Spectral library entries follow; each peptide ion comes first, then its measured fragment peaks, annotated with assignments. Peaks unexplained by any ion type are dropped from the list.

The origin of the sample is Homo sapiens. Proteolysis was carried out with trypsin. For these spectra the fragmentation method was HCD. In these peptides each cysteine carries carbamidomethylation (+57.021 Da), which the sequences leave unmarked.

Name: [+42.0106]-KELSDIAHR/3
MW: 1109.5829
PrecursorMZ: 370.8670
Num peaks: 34
102.054 3 immonium E
110.071 5 immonium H
143.117 7 a1
156.592 9 y2(2+)
158.093 2 y1-NH3
171.112 8 b1
175.118 22 y1
192.110 12 y3(2+)
201.122 5 int. LS
203.067 3 int. SD
209.102 6 int. AH
215.139 8 int. EL-CO
243.135 3 int. EL
248.651 8 y4(2+)
272.161 2 a2
282.147 3 b2-H2O
283.130 3 b2-NH3
295.152 7 y2-NH3
300.155 12 b2
306.168 2 y5(2+)
312.177 47 y2
316.148 2 int. LSD
349.681 6 y6(2+)
365.194 9 parent-NH3(3+)
383.213 100 y3
385.246 2 a3
413.238 13 b3
482.262 5 b4-H2O
496.297 15 y4
597.285 7 b5-H2O
598.269 18 b5-NH3
611.324 12 y5
615.296 38 b5
698.357 13 y6
Conf.: 0.99

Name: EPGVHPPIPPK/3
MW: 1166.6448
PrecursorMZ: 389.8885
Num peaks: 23
102.055 7 a1
110.072 46 immonium H
129.102 28 y1-H2O
130.086 11 y1-NH3
147.113 22 y1
171.113 9 y3(2+)
195.113 5 int. PP
209.092 68 b2-H2O
226.155 10 y2-H2O
235.119 6 int. HP
244.166 59 y2
294.156 24 int. GVH
308.197 6 int. PPI
323.208 6 y3-H2O
324.707 17 y6(2+)
341.218 100 y3
346.874 7 y10(3+)
393.237 11 y7(2+)
445.255 5 int. HPPI
471.282 7 y9(2+)
502.241 26 b5-H2O
599.294 27 b6-H2O
648.408 33 y6
Conf.: 0.99

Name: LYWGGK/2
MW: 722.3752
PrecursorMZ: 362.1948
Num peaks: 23
129.102 13 y1-H2O
130.086 6 y1-NH3
136.076 86 immonium Y
147.113 10 y1
159.092 16 immonium W
186.124 6 y2-H2O
187.108 1 y2-NH3
204.134 25 y2
215.608 2 y4-NH3(2+)
243.145 2 y3-H2O
244.108 3 int. WG
249.160 63 a2
261.156 67 y3
277.155 6 b2
301.129 5 int. WGG
322.155 7 int. YW-CO
350.150 5 int. YW
407.171 2 int. YWG
429.224 3 y4-H2O
430.208 11 y4-NH3
447.235 100 y4
464.190 2 int. YWGG
610.298 55 y5
Conf.: 0.99